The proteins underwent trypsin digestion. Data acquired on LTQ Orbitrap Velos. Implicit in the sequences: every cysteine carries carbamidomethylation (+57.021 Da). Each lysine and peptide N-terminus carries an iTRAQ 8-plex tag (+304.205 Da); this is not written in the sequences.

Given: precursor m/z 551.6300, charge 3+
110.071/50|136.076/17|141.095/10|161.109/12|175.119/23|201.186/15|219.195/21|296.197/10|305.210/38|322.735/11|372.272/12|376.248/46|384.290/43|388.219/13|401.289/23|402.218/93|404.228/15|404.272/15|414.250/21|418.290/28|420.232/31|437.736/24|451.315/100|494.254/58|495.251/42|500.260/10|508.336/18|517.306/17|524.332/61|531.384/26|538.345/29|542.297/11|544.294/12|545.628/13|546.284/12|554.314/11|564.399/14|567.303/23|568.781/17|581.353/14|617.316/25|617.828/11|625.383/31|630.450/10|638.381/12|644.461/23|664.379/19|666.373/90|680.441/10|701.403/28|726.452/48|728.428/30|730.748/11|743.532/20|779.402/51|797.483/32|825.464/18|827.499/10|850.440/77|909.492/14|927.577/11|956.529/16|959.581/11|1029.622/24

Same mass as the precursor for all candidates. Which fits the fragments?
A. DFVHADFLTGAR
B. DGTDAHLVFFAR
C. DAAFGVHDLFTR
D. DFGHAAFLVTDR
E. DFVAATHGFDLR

A, namely DFVHADFLTGAR. A count of matched b and y ions gives 15 for A, 3 for B, 4 for C, 4 for D and 7 for E.

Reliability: confident
Peak identities: immonium H 110.07, y1 175.12, cleaved tag 305.21, b4++ 402.22, y4 404.23, b1 420.23, b5++ 437.74, y9++ 494.25, b6++ 495.25, y5 517.31, precursor-H2O+++ 545.63, b2 567.30, b7++ 568.78, y11++ 617.32, a3 638.38, y6 664.38, b3 666.37, y7 779.40, y8 850.44